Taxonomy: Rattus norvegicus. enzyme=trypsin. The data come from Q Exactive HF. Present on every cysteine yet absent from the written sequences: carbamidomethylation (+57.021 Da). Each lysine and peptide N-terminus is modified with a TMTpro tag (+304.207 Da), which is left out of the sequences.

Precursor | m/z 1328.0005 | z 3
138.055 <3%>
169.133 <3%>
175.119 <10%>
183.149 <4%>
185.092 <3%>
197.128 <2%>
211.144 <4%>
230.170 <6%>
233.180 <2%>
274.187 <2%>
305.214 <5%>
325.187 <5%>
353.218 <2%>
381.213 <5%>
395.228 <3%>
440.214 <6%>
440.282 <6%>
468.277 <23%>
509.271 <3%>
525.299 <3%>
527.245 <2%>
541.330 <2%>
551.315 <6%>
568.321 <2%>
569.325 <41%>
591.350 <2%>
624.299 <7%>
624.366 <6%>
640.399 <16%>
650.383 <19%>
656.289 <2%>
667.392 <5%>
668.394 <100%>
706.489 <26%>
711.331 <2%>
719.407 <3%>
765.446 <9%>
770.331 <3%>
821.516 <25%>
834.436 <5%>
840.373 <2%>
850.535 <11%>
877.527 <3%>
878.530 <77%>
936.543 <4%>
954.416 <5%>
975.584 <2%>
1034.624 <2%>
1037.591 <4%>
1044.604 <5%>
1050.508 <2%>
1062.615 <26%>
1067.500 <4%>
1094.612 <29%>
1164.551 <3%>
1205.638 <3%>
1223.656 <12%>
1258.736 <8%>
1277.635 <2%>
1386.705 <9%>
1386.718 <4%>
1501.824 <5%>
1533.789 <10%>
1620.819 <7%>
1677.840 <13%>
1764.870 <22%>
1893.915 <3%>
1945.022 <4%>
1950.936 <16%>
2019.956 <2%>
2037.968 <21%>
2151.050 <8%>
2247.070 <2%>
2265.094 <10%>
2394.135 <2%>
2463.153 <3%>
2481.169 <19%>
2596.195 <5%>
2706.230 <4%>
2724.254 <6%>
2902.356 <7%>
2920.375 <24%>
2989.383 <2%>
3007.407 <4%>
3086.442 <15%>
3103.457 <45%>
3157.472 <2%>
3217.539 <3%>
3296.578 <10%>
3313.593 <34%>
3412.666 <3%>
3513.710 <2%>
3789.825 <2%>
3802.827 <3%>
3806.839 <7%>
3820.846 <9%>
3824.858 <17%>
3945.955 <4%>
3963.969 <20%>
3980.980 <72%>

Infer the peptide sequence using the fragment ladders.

The precursor ion at m/z 1328.0005 carries charge 3+, so its neutral mass is 3980.980 Da.

The y ions, taken from the C-terminus, build up from water plus a proton (19.018):
y1 175.119: +156.101 = R
y2 274.187: +99.068 = V
y3 706.489: +432.302 = K(+304.21)
y4 821.516: +115.027 = D
y5 936.543: +115.027 = D
y6 1037.591: +101.048 = T
y7 1094.612: +57.021 = G
y8 1223.656: +129.044 = E
y9 1386.718: +163.062 = Y
y10 1533.789: +147.071 = F
y11 1620.819: +87.030 = S
y12 1677.840: +57.021 = G
y13 1764.870: +87.030 = S
y14 1893.915: +129.045 = E
y15 1950.936: +57.021 = G
y16 2037.968: +87.032 = S
y17 2151.050: +113.082 = L/I
y18 2265.094: +114.044 = N
y19 2394.135: +129.041 = E
y20 2481.169: +87.034 = S
y21 2596.195: +115.026 = D
y22 2724.254: +128.059 = Q
y24 2920.375: +196.121 = a mass that would fit P + V
y25 3007.407: +87.032 = S
y27 3217.539: +210.132 = a mass that would fit L/I + P
Whole peptide (MH+) minus the last y ion: 764.45 = residues not identified by this step

b ions in order from the N-terminus, measured from a proton (1.007):
b1 468.277: +467.270 = Y with the terminal +304.21
b2 569.325: +101.048 = T
b3 668.394: +99.069 = V
b4 765.446: +97.052 = P
b5 878.530: +113.084 = L/I
b6 975.584: +97.054 = P
b7 1062.615: +87.031 = S
b9 1258.736: +196.121 = a mass that would fit P + V
b11 1501.824: +243.088 = a mass that would fit D + Q, or E + N, or G + W
b 1945.022: +443.198 = residues not identified by this step

Together the steps give YTVPLPS[gap 196.121]QDSENLSGESGSFYEGTDDKVR, with each open stretch written as its mass. L is written for L/I.

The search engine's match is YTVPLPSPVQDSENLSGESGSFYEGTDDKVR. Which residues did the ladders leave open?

The gap of 196.121 is PV, calculated 196.121.
Total: 3980.978 Da calculated, 3980.980 Da from the precursor.

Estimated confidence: secure
Fragment annotation: int VP-CO = 169.133 | y1 = 175.119 | int PL-CO = 183.149 | int PS = 185.092 | int VP = 197.128 | int PL = 211.144 | y2 = 274.187 | whole tag = 305.214 | int PVQ = 325.187 | int PSPV = 381.213 | int PLPS = 395.228 | int PVQD = 440.214 | a1 = 440.282 | b1 = 468.277 | int PSPVQ = 509.271 | int PVQDS = 527.245 | a2 = 541.330 | b2-H2O = 551.315 | b2 = 569.325 | int PLPSPV = 591.350 | int PSPVQD = 624.299 | a3 = 640.399 | b3-H2O = 650.383 | int PVQDSE = 656.289 | b3 = 668.394 | y3 = 706.489 | b4 = 765.446 | y4 = 821.516 | a5 = 850.535 | b5 = 878.530 | y5 = 936.543 | b6 = 975.584 | a7 = 1034.624 | y6 = 1037.591 | b7-H2O = 1044.604 | b7 = 1062.615 | y7 = 1094.612 | y8-H2O = 1205.638 | y8 = 1223.656 | b9 = 1258.736 | y9 = 1386.718 | b11 = 1501.824 | y10 = 1533.789 | y11 = 1620.819 | y12 = 1677.840 | y13 = 1764.870 | y14 = 1893.915 | b15 = 1945.022 | y15 = 1950.936 | y16-H2O = 2019.956 | y16 = 2037.968 | y17 = 2151.050 | y18-H2O = 2247.070 | y18 = 2265.094 | y19 = 2394.135 | y20-H2O = 2463.153 | y20 = 2481.169 | y21 = 2596.195 | y22-H2O = 2706.230 | y22 = 2724.254 | y24-H2O = 2902.356 | y24 = 2920.375 | y25-H2O = 2989.383 | y25 = 3007.407 | y26-H2O = 3086.442 | y27 = 3217.539 | y28-H2O = 3296.578